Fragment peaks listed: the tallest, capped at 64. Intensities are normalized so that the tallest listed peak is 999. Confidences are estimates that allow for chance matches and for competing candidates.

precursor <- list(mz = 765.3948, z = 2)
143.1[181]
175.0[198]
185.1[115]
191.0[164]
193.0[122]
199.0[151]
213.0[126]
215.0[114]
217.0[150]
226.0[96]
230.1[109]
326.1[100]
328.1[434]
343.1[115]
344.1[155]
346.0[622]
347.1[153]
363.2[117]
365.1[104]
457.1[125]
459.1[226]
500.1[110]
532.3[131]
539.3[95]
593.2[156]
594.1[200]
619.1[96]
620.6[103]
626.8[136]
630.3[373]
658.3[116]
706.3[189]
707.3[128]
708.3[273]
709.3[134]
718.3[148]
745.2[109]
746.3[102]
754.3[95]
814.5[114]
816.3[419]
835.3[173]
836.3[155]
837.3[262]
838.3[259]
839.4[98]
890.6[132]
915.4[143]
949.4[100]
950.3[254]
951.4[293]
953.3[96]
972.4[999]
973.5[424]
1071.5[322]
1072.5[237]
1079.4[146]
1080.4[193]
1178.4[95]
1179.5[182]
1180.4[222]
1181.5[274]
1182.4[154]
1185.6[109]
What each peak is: y(1) (175.0) | y(5) (630.3) | y(6) (745.2) | y(7) (816.3) | y(8) (915.4) | y(9) (972.4) | y(10) (1071.5) | b(2) (217.0) | b(3) (346.0) | b(4) (459.1) | y(4)-17 (500.1) | b(2)-18 (199.0) | b(3)-18 (328.1) | y(9) M+1 (973.5) | y(10) M+1 (1072.5)
Likeliest peptide: DTELVGVADINVER, high, 99%
Modified residues: none
Formula: C64H108N18O25
Calculated monoisotopic mass: 1528.7733 Da
Mass error: +1.1 ppm
Cleavages seen: 9 of 13
Protein: Oxidoreductase-like (Tery_1914, Q114A5)
Protein positions: 41-54
Protein's organism: Trichodesmium erythraeum
Observed mass: 1528.775 Da
Order not shown by the fragments: D1-T2, I10-E13

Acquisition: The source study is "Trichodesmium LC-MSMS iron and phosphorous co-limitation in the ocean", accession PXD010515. The biological source of the sample is Trichodesmium erythraeum IMS101. Conditions of this sample: strain: IMS101. Digestion enzyme: trypsin. Acquisition instrument: Orbitrap Fusion. Fragment tolerance: 0.5 m/z.